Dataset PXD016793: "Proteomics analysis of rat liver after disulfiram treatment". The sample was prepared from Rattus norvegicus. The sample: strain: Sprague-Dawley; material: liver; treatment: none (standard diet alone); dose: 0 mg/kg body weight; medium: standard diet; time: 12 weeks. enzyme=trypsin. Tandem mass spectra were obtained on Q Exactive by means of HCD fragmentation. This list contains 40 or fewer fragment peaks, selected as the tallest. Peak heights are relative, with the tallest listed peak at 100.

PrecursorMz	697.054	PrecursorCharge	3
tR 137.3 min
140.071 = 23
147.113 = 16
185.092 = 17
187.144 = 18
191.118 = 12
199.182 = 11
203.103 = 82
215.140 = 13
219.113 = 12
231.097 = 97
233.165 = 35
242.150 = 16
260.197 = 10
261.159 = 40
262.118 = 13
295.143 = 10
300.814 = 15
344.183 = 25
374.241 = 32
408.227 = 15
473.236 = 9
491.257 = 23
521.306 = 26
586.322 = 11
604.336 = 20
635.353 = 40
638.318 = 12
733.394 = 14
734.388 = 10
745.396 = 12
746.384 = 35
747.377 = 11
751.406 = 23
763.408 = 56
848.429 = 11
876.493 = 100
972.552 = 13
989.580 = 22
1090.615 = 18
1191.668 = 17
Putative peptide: TELFLFFTTILQNFNLK, 0.99
Elemental formula: C102H153N21O26
Explained intensity: 82%
Cleavages seen: 15 of 16
Order taken from the database: T1-E2
Identified fragments:
147.11	y1
187.14	TI-CO internal
203.10	a2
215.14	TI internal
231.10	b2
242.15	LQ internal
260.20	y2
261.16	y4 2+
262.12	NF internal
295.14	FF internal
344.18	b3
374.24	y3
408.23	FLF internal
473.24	b4-H2O
491.26	b4
521.31	y4
586.32	b5-H2O
604.34	b5
635.35	y5
733.39	b6-H2O
746.38	y6-NH3
751.41	b6
763.41	y6
876.49	y7
972.55	y8-NH3
989.58	y8
1090.62	y9
1191.67	y10